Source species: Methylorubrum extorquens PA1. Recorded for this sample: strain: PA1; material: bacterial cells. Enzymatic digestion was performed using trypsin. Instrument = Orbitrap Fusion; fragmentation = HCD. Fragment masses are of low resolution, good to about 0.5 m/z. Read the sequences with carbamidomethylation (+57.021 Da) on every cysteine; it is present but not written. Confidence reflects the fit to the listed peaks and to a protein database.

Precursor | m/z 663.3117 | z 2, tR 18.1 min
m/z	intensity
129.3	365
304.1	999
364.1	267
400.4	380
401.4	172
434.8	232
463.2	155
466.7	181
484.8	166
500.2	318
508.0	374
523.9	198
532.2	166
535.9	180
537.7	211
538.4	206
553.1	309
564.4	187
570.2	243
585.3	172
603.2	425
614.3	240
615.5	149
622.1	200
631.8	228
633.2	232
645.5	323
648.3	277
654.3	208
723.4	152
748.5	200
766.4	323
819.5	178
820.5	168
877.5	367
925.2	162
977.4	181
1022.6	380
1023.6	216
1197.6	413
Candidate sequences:
1) KTGCLYPSDER (very strong)
Monoisotopic mass: 1324.6082 Da | Explained intensity: 31% | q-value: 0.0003 | Species: Methylorubrum extorquens
Ions assigned: 304.1 y2, 585.3 y5-H2O, 603.2 y5, 654.3 precursor-H2O++, 723.4 b6, 766.4 y6, 1022.6 b9, 1023.6 b9 isotope, 1197.6 y10